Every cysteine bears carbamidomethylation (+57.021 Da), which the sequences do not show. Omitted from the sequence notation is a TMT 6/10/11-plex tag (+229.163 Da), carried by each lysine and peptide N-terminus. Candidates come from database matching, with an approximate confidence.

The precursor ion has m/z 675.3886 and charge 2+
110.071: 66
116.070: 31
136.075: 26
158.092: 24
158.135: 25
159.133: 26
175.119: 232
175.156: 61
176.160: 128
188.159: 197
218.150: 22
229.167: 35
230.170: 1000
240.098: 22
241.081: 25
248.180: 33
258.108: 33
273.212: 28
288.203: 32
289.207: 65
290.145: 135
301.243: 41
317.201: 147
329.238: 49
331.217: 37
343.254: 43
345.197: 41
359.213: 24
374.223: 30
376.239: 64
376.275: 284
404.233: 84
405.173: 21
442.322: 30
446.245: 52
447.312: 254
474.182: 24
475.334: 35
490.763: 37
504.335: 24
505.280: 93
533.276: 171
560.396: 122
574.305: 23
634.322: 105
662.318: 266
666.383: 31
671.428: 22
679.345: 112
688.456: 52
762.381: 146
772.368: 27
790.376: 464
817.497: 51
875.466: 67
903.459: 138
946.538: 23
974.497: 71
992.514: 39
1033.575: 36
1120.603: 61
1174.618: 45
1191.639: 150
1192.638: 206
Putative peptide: SSEEQIAK
Certainty: 99%
Modified residues: only the fixed ones; Monoisotopic mass: 1348.7604 Da; Bond coverage: 7 of 7; Organism: Homo sapiens; Order not shown by the fragments: none
What each peak is:
230.17  intact tag
240.10  internal-EQ-H2O
258.11  internal-EQ
289.21  a1
317.20  b1
376.24  a2
376.28  y1
404.23  b2
447.31  y2
474.18  internal-SEEQ
505.28  a3
533.28  b3
560.40  y3
634.32  a4
662.32  b4
666.38  prec-H2O 2+
671.43  y4-NH3
688.46  y4
762.38  a5
772.37  b5-H2O
790.38  b5
817.50  y5
875.47  a6
903.46  b6
946.54  y6
974.50  b7
1033.58  y7

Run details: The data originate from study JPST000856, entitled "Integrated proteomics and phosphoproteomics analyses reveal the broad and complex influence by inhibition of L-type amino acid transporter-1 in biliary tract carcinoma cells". Sample species: Homo sapiens. Recorded for this sample: strain: KKU-213; material: biliary tract cancer cells; extract: whole proteome. Peptides were generated by digestion with trypsin. Spectrometer: Q Exactive.